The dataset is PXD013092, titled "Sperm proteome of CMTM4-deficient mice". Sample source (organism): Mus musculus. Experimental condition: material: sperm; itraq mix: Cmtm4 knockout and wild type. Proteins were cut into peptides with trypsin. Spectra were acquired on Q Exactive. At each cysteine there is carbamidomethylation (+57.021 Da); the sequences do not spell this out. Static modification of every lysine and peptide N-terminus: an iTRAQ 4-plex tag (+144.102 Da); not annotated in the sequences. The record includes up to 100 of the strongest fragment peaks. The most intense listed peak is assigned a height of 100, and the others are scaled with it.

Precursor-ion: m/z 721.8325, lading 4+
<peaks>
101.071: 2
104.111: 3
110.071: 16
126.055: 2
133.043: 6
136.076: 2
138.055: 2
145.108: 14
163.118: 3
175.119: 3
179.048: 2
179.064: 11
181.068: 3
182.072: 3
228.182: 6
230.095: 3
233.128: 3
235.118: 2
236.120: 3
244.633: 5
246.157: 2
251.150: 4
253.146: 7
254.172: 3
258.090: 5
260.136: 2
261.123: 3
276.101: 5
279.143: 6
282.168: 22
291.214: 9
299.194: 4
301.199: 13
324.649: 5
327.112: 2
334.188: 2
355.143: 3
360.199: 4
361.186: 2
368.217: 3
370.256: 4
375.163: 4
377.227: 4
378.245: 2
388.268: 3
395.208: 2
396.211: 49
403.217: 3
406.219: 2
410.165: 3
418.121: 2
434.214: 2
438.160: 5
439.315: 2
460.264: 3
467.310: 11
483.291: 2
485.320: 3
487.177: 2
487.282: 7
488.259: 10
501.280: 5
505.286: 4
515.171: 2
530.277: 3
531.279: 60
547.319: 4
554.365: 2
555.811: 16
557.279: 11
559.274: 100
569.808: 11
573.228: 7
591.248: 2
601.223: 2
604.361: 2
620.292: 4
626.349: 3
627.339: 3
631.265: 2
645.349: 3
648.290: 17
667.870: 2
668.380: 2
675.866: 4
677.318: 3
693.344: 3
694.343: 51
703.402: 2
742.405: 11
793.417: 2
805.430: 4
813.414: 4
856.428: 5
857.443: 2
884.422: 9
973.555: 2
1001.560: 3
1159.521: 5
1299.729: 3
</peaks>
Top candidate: TNQCPPPCCPPKPCCPPKPC
Posterior probability: 0.95
Formula: C112[13C]9H194N33[15N]3O33S6 | Calculated monoisotopic mass: 2883.3146 Da | Mass error: -4.8 ppm | Explained intensity: 15% | Bonds covered: 10 of 19 | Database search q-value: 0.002 | Protein: Sperm mitochondrial-associated cysteine-rich protein (Smcp, P15265) | Position in protein: 7-26 | Species: Mus musculus | Cleavage: one end was not made by the enzyme
Fragment ions:
- Q immonium, 101.071
- C(cam) immonium, 133.043
- whole tag, 145.108
- y1, 179.048
- b1, 246.157
- y2-H2O, 258.090
- y2, 276.101
- b2, 360.199
- a3, 460.264
- b3, 488.259
- a4, 620.292
- y4-H2O, 627.339
- b4-NH3, 631.265
- y4, 645.349
- b4, 648.290
- y5, 742.405
- y11(2+), 813.414
- y8, 1159.521